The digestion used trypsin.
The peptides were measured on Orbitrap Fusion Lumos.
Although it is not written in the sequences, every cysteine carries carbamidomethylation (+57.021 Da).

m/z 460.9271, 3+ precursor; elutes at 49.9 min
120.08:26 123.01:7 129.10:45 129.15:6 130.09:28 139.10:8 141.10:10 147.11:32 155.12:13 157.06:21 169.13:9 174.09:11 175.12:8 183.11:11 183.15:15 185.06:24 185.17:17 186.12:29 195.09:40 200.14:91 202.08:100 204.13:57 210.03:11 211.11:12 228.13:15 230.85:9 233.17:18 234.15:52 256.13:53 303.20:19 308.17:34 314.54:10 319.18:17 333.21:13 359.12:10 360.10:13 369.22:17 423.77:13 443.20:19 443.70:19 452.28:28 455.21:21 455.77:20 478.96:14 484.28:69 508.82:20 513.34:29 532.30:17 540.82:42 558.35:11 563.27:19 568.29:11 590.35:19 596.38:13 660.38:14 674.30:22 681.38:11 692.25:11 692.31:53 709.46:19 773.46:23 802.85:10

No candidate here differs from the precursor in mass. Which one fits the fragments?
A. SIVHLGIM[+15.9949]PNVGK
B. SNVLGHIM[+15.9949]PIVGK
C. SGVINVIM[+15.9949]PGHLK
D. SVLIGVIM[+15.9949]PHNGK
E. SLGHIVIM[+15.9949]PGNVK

Candidate B: SNVLGHIM[+15.9949]PIVGK.

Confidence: high
Fragment matches:
y1-H2O 129.10
y1-NH3 130.09
y1 147.11
a2 174.09
b2-NH3 185.06
y2-H2O 186.12
b2 202.08
y2 204.13
y3 303.20
int LGH 308.17
y8-CH4SO++ 423.77
y9-CH4SO++ 452.28
int GHIM[+15.9949] 455.21
y8++ 455.77
y9++ 484.28
y10-CH4SO++ 508.82
y5 513.34
y10++ 540.82
y11-CH4SO++ 558.35
y11++ 590.35
y6-CH4SO 596.38
y6 660.38
y7-CH4SO 709.46
y7 773.46